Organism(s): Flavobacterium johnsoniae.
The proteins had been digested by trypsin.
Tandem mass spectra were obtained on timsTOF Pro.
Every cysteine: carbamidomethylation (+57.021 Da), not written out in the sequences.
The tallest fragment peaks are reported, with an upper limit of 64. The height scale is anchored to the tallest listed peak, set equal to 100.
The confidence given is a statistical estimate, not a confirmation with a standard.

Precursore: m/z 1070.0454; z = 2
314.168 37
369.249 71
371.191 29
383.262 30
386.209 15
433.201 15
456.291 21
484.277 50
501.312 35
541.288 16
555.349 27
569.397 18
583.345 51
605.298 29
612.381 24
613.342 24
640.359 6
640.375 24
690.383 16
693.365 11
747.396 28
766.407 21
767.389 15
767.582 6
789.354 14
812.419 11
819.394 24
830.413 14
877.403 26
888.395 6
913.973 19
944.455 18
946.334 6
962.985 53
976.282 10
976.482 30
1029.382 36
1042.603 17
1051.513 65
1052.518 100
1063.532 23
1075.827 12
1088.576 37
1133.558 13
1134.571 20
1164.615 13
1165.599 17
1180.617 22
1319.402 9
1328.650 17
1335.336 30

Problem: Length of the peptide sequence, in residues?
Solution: Length: 19 residues.

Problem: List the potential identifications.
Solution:
- DVVGLVGGDYIPFNFLEER 0.99

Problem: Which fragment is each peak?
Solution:
mz,ion
433.201,y3
693.365,y5
1051.513,y8
1164.615,y9
962.985,y17^2
314.168,b3
371.191,b4
484.277,b5
583.345,b6
640.359,b7
812.419,b9
1088.576,b11
819.394,y14-18^2
555.349,a6
369.249,internal VVGL